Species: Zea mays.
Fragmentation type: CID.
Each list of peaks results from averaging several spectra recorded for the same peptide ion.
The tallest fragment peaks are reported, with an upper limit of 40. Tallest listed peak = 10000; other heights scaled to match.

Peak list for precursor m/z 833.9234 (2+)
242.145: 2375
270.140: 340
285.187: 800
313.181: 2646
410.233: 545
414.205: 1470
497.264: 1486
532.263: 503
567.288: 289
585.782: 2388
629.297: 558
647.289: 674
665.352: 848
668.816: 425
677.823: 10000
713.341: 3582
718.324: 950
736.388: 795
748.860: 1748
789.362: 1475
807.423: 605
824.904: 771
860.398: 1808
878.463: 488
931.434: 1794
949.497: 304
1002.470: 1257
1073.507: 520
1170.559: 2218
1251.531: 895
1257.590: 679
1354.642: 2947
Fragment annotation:
y4: 532.263
y5 +D: 647.289
y6 +A: 718.324
y7 +A: 789.362
y8 +A: 860.398
y9 +A: 931.434
y10 +A: 1002.470
y11 +A: 1073.507
y12 +P: 1170.559
y12^2: 585.782
y13 +S: 1257.590
y13^2: 629.297
y14 +P: 1354.642
y14^2: 677.823
y15^2 +A: 713.341
y16^2 +A: 748.860
b3 +AVA: 242.145
b4 +A: 313.181
b5 +P: 410.233
b6 +S: 497.264
b8 +PA: 665.352
b9 +A: 736.388
b10 +A: 807.423
b11 +A: 878.463
b12 +A: 949.497
y14-H2O^2: 668.816
a4: 285.187
precursor-H2O^2: 824.904
Proposed sequence: AVAAPSPAAAAAADEVER (0.99)
Modifications: none
Molecular formula: C70H115N21O26
Theoretical neutral mass: 1665.8322 Da
Matched intensity: 94%
Bonds covered: 13 of 17
Residues the ladder does not order: A1-V2, E15-R18